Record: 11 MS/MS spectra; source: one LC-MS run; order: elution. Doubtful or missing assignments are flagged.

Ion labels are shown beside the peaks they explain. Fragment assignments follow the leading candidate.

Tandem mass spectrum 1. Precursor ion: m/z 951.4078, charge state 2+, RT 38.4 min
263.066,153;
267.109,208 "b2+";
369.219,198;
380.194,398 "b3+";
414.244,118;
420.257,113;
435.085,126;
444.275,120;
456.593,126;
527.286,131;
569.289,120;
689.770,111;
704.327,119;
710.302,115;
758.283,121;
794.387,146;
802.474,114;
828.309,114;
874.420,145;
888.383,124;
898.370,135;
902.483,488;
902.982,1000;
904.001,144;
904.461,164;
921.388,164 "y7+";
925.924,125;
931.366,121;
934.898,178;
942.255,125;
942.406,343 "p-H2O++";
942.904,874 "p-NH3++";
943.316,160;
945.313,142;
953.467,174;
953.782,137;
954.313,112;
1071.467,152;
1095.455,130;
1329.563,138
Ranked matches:
- EHLLDDEEEDEEIMR [toss-up]

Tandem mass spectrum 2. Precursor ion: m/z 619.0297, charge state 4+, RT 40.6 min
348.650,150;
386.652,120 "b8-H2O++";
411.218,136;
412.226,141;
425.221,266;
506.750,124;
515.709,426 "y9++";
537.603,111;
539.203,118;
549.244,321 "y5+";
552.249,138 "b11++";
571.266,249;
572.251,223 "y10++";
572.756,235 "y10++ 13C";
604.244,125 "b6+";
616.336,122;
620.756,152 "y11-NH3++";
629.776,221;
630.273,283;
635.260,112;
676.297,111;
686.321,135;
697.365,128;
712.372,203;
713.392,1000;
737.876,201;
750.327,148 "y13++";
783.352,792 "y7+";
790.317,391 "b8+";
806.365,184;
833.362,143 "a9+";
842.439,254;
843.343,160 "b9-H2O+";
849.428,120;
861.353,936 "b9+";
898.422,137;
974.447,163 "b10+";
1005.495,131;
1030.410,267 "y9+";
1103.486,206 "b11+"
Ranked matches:
- KSEDSGADALELNLSC[Carbamidomethyl]PHGMGER [very likely]
Likely interfering peptide: GSVHFALHYEPGAAELR, charge 3, m/z 618.64; its peaks: y6+ at 616.34, b7+ at 712.37, y7+ at 713.39, b8+ at 849.43, y9+ at 1005.50

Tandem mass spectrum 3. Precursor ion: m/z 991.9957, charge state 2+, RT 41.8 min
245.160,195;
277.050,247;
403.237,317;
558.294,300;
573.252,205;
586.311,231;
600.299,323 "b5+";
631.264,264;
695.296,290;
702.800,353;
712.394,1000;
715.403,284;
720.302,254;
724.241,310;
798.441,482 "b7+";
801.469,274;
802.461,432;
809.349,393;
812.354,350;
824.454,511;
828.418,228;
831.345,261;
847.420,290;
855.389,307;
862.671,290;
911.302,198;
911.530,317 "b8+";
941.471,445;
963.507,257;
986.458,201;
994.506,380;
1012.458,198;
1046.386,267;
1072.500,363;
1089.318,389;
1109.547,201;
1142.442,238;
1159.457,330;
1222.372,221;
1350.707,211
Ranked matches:
- KIDQDVVITNSYETAMR [toss-up]

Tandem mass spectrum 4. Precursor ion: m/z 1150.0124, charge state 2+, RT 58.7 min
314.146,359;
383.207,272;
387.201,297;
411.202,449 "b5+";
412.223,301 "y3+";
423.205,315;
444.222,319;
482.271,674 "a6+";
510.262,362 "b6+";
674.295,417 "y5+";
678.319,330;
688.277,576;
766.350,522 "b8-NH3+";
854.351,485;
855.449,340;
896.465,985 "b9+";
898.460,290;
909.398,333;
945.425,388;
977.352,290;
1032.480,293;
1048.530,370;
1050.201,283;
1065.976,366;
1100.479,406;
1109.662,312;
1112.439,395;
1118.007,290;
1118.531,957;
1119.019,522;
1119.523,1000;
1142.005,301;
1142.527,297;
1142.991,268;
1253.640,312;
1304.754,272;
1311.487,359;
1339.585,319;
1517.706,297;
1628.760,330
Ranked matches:
- GNPAAVC[Carbamidomethyl]LLENELDEDM[Oxidation]HQK [very likely]

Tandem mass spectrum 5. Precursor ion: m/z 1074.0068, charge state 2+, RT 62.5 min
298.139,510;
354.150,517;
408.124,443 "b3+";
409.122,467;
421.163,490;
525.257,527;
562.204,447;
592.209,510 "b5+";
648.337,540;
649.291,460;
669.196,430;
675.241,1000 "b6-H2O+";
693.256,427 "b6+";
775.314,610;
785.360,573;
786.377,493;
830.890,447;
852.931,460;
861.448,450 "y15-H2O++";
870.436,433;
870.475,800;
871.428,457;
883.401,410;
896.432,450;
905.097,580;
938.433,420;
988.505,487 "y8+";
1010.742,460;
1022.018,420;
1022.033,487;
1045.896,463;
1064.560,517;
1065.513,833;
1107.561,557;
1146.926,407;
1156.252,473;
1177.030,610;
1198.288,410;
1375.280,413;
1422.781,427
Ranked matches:
- M[Oxidation]EMPSTPQQLQNLTEDIR [toss-up]
- MEM[Oxidation]PSTPQQLQNLTEDIR [long shot]
Positional isomers that this scan does not fully resolve.

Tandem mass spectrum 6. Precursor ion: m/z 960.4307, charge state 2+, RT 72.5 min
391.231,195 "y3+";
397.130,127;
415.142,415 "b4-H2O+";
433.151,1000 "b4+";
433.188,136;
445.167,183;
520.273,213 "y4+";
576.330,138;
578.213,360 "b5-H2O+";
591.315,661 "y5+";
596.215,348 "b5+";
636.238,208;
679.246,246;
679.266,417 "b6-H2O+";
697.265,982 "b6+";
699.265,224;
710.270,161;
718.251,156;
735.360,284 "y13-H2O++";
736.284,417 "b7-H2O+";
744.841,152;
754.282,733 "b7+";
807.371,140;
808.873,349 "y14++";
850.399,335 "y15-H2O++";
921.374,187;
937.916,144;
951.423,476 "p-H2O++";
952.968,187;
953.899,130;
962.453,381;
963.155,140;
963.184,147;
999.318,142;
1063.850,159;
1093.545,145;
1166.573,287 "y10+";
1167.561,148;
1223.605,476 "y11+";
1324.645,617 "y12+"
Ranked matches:
- DSTEYTGPESYVAEMIK [near certain]

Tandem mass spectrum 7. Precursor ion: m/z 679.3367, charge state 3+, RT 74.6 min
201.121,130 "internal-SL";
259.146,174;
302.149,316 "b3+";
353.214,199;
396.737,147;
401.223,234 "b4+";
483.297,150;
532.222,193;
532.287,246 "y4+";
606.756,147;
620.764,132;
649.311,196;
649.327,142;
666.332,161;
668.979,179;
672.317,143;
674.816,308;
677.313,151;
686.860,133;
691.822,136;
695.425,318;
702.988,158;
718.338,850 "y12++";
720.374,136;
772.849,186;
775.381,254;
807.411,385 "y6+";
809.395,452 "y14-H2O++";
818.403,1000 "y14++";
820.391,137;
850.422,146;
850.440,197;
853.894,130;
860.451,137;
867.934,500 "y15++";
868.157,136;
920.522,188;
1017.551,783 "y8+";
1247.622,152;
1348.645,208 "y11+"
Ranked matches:
- GLMVSLSTDDPLQFHFTK [very likely]

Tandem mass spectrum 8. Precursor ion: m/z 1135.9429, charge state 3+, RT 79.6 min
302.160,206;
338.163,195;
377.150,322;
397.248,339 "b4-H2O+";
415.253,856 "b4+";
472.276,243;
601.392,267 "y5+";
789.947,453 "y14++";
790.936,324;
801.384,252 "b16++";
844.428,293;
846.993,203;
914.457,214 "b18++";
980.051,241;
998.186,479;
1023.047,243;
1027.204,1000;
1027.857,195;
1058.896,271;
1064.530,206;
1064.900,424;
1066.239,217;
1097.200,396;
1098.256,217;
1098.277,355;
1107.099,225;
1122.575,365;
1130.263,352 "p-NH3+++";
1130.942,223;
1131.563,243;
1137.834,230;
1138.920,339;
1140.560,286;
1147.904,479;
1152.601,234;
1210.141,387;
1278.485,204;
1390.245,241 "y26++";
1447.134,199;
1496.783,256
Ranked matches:
- LTISPDYAYGATGHPGIIPPHATLVFDVELLK [toss-up]

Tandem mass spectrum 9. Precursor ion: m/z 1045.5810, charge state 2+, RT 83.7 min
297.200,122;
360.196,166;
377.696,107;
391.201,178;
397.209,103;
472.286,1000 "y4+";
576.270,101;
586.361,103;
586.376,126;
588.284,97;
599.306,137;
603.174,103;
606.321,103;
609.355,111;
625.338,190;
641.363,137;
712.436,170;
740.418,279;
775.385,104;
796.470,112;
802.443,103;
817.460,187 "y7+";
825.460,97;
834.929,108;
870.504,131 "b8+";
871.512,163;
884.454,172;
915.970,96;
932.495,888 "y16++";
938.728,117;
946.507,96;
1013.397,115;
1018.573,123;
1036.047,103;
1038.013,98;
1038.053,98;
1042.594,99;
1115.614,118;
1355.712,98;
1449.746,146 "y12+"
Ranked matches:
- LLPVFAQTFQQTMLPSIR [very likely]

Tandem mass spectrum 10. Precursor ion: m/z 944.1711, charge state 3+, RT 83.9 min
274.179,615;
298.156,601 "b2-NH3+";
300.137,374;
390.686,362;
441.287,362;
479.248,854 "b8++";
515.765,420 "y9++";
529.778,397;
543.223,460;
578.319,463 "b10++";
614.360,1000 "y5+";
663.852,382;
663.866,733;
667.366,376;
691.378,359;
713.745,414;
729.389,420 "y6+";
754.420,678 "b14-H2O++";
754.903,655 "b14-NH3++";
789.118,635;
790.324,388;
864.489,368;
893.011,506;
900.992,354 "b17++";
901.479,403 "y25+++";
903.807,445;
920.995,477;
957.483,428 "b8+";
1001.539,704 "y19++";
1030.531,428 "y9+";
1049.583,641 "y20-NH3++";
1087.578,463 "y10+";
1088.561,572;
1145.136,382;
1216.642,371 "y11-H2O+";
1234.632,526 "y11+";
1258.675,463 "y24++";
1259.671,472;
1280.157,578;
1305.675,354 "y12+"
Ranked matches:
- KWSANEIQVVVATVAFGMGIDKPDVR [very likely]

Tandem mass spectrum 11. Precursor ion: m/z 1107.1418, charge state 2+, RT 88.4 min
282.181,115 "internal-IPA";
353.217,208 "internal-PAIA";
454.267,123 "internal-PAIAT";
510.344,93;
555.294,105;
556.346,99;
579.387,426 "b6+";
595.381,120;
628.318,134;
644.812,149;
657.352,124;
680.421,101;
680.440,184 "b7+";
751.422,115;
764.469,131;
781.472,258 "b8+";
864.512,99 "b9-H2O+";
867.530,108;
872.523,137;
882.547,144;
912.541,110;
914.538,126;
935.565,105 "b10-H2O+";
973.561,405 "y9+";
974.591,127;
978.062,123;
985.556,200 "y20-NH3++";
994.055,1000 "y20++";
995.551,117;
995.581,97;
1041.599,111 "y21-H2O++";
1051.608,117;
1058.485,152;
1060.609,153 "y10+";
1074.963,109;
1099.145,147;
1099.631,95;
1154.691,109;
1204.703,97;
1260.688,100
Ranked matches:
- IIPAIATTTATVSGLVALEMIK [very likely]

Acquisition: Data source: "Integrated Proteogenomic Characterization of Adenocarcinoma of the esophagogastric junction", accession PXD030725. Taxon: Homo sapiens. Proteomic and phosphoproteomic profiling of esophagogastric junction adenocarcinoma tumors and paired normal adjacent tissues from patients. The design supports tumor versus normal adjacent tissue comparisons and comparison of proteomic subtypes among tumors. Sample conditions: material: esophagogastric junction tissue. Protein cleavage by trypsin. The spectra were recorded on autoflex.